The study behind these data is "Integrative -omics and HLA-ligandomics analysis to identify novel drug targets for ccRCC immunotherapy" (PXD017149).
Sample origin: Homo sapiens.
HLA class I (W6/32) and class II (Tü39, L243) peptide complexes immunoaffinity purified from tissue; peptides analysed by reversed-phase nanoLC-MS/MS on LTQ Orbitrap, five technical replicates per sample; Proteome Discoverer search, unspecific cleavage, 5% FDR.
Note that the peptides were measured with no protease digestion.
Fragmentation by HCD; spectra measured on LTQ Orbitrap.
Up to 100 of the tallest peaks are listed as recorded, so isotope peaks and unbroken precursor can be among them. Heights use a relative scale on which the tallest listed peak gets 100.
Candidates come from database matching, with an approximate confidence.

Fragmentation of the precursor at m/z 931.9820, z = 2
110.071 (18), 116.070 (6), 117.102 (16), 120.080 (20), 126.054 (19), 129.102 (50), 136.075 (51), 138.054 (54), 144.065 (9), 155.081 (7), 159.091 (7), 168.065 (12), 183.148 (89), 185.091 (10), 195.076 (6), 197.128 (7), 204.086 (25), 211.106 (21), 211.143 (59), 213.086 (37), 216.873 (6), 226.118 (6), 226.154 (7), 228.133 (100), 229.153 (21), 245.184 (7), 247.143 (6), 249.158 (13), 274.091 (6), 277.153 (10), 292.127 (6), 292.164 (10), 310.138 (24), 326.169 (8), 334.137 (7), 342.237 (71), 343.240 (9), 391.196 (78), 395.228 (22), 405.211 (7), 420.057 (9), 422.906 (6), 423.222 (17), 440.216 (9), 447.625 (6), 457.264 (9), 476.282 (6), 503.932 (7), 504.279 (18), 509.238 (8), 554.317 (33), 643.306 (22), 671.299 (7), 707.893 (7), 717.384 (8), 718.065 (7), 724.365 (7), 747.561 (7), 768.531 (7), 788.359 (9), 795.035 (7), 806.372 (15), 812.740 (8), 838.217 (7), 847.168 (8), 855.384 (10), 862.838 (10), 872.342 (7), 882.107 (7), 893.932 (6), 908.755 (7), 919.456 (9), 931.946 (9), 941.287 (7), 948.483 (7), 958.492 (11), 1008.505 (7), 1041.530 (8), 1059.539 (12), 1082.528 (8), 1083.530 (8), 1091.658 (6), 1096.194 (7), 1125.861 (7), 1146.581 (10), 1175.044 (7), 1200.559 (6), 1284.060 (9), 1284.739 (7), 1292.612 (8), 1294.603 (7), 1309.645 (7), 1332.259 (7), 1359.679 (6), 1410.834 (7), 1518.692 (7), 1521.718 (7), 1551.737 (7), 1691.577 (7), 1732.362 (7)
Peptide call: VQYIYKYTSYPDPIL 99%
Elemental formula: C91H131N17O25; Calculated mass: 1861.9502 Da; Precursor mass error: -0.4 ppm; Bonds covered: 10 of 14; From protein: Tumor necrosis factor ligand superfamily member 10 (TNFSF10, P50591); Residues: 207-221; Observed mass: 1861.949 Da; Order taken from the database: V1-Q2, Y5-Y7
Peak annotations: imm(Y) at 136.08 | b2-NH3 at 211.11 | b2 at 228.13 | y2 at 245.18 | int PDP at 310.14 | int DPI at 326.17 | y3 at 342.24 | y3 isotope at 343.24 | b3 at 391.20 | int QYI at 405.21 | int PDPI at 423.22 | int YIY at 440.22 | y4 at 457.26 | a4 at 476.28 | b4 at 504.28 | y5 at 554.32 | y6 at 717.38 | b7 at 958.49 | b8-H2O at 1041.53 | b8 at 1059.54 | b9 at 1146.58 | b10-NH3 at 1292.61 | b10 at 1309.65 | y11 at 1359.68 | b12 at 1521.72